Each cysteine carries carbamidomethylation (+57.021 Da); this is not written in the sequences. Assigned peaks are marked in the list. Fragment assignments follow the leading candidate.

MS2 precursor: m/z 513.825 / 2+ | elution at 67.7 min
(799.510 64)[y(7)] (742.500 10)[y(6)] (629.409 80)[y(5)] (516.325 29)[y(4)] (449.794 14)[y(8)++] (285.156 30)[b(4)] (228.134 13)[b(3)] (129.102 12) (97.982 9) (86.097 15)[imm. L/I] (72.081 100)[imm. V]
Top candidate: GAVGIIVNKR [0.99]
Mods: none
Monoisotopic mass: 1025.6346 Da
Intensity explained: 94%
Bond coverage: 5 of 9
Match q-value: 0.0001
Protein: Large ribosomal subunit protein eL21 (rpl-21, P34334)
Neutral mass: 1025.635 Da

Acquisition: Sampled organism(s): Caenorhabditis elegans. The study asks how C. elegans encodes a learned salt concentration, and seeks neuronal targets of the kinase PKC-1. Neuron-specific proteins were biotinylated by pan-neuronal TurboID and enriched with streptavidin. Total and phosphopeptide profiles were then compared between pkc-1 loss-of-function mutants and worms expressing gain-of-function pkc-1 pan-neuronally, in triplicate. Experimental condition: material: whole animals, neuronal proteins labelled by TurboID; genotype: pkc-1(nj3) loss of function; pan-neuronal TurboID; time: young adult; extract: streptavidin-enriched proteins, total peptides. Protein digestion was performed with trypsin. MS/MS on Q Exactive HF, fragmentation by HCD.